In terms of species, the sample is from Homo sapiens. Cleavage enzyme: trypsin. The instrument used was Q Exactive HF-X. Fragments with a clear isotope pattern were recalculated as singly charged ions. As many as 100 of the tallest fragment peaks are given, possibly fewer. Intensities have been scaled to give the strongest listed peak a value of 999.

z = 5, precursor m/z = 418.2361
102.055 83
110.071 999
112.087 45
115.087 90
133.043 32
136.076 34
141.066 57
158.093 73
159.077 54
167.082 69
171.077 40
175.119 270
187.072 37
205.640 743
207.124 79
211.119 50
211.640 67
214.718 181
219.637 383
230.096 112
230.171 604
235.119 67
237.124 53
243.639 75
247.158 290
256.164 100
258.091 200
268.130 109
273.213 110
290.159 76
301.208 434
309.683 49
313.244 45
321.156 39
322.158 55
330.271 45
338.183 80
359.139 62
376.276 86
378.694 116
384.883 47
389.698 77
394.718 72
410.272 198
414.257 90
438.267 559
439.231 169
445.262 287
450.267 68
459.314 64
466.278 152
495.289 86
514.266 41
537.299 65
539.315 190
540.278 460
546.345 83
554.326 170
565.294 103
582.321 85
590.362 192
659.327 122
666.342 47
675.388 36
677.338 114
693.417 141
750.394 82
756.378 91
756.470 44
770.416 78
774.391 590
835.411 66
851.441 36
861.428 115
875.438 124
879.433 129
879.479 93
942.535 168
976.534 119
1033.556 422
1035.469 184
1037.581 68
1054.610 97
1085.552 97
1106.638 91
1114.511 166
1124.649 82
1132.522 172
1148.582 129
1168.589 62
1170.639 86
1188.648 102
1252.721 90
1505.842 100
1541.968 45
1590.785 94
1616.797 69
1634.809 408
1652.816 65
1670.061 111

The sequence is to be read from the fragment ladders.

Precursor at m/z 418.2361 and 5+, hence neutral mass 2086.144 Da.

y ladder (C-terminus first), start = water + proton (19.018):
y1 175.119: +156.101 = R
y(n) 466.278: +291.159 = an open gap
y(n) 693.417: +227.139 = maybe A + R, or L/I + N, or Q + V; order not shown
y(n) 879.479: +186.062 = maybe W, or A + D, or E + G; order not shown
y(n) 976.534: +97.055 = P
y(n) 1033.556: +57.022 = G
y(n) 1148.582: +115.026 = D
y(n) 1505.842: +357.260 = K(+229.16)
Last y ion to MH+: 581.31 = an open gap

b series | from N-terminus | start H+ (1.007):
b2 445.262: +444.255 = maybe N + T, or Q + S, after taking off the terminal +229.16; order not shown
b3 582.321: +137.059 = H
b5 1054.610: +472.289 = maybe D + K(+229.16); order not shown

That gives [gap 444.255]HK(tmt)DGP[gap 186.062][gap 227.139][gap 291.159]R; these steps do not settle the rest.

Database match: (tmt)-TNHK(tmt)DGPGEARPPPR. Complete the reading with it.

The gap of 444.255 is (tmt)-TN, calculated 444.254.
The gap of 186.062 is GE, calculated 186.064.
The gap of 227.139 is AR, calculated 227.138.
The gap of 291.159 is PPP, calculated 291.158.
Whole peptide: calculated 2086.144 Da, measured 2086.144.

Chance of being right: 99%
Peak assignments: 110.07 imm. H, 230.17 cleaved tag, 1033.56 y10, 445.26 b2, 175.12 y1, 554.33 a3, 466.28 y4, 693.42 y6, 1148.58 y11, 976.53 y9, 565.29 b3-NH3, 1505.84 y12, 1054.61 b5, 879.48 y8, 582.32 b3, 102.06 imm. E, 158.09 y1-NH3, 1037.58 b5-NH3, 112.09 imm. R-NH3